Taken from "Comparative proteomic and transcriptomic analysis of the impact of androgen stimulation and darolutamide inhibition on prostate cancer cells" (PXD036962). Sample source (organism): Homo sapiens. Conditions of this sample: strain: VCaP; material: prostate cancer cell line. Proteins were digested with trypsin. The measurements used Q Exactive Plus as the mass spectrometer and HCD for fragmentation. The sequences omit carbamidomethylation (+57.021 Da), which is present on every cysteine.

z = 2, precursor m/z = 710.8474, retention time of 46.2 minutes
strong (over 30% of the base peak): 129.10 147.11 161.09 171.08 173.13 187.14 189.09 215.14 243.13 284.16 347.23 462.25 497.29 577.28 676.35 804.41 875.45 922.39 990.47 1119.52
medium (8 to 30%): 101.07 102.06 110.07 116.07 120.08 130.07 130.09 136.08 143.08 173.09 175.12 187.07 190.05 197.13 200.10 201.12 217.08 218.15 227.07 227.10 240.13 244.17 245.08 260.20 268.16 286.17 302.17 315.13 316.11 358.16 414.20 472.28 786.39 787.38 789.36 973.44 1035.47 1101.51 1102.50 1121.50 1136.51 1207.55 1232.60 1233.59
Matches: {"TSLEDAQVDDSIK": "99%"}
Modifications: none
Chemical formula: C58H97N15O26
Backbone bonds with an ion: 11 of 12
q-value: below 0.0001
Taxon: Homo sapiens
Neutral mass: 1419.680 Da
Residues the ladder does not order: T1-S2
Assignments:
y9: 990.47
y1-H2O: 129.10
internal LE-CO: 215.14
b3-H2O: 284.16
b2: 189.09
y10: 1119.52
y8: 875.45
y5: 577.28
y1: 147.11
y6: 676.35
a2: 161.09
y4: 462.25
internal SL-CO: 173.13
y3: 347.23
internal LE: 243.13
b2-H2O: 171.08
y7: 804.41
imm E: 102.06
y7-NH3: 787.38
y1-NH3: 130.09
internal SL: 201.12
internal LED: 358.16
y10-H2O: 1101.51
y11: 1232.60
y10-NH3: 1102.50
internal ED: 245.08
internal DAQ: 315.13
imm Q: 101.07
internal DA: 187.07
internal AQ: 200.10
b3: 302.17
internal DAQV: 414.20
internal ED-H2O: 227.07
y9-NH3: 973.44
y7-H2O: 786.39
y2: 260.20
internal ED-CO: 217.08
internal EDA: 316.11